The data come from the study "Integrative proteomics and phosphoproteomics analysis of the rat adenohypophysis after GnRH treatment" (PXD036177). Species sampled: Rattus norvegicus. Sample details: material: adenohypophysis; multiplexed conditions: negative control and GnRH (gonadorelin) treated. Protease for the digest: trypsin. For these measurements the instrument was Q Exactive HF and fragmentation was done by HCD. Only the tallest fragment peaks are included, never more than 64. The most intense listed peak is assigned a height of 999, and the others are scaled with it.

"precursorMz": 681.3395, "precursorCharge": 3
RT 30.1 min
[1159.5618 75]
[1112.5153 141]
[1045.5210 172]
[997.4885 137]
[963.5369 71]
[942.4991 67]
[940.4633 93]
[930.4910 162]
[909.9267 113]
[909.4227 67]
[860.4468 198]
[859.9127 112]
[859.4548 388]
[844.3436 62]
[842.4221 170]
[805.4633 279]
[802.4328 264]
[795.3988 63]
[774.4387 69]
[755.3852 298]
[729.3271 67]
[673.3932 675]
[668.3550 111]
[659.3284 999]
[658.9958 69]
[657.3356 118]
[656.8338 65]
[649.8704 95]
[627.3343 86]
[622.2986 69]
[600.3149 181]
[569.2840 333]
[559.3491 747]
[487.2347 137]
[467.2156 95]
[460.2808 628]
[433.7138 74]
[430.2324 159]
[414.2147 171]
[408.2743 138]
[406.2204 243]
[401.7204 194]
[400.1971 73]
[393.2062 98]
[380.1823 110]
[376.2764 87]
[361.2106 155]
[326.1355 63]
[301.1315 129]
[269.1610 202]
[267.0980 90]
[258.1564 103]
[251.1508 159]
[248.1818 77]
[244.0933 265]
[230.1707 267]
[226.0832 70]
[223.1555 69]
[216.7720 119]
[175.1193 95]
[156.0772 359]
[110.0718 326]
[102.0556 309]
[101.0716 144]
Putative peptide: (+229.16)-MVVNEGADGGQSVYHIH
Conf.: 99%
Modified residues: a TMT 6/10/11-plex tag on the N-terminus; Theoretical neutral mass: 2040.9890 Da; Precursor mass error: +3.7 ppm; Share of listed intensity explained: 64%; Bonds covered: 16 of 16; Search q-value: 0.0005; Organism: Rattus norvegicus; Residues the ladder does not order: none
Ion assignments:
- 559.3491: b_3
- 673.3932: b_4
- 460.2808: b_2
- 859.4548: b_6
- 156.0772: y_1
- 569.2840: y_4
- 110.0718: imm H
- 102.0556: imm E
- 755.3852: y_6
- 230.1707: whole tag
- 244.0933: internal-NE
- 802.4328: b_5
- 406.2204: y_3
- 269.1610: y_2
- 1045.5210: b_8
- 414.2147: internal-YHI
- 842.4221: b_6-NH3
- 930.4910: b_7
- 251.1508: y_2-H2O
- 361.2106: b_1
- 101.0716: imm Q
- 1112.5153: y_10
- 997.4885: y_9
- 487.2347: internal-SVYH
- 301.1315: internal-YH
- 668.3550: y_5
- 940.4633: y_8
- 1159.5618: b_10
- 433.7138: y_7-NH3²⁺
- 400.1971: internal-VYH
- 226.0832: internal-NE-H2O
- 774.4387: a_5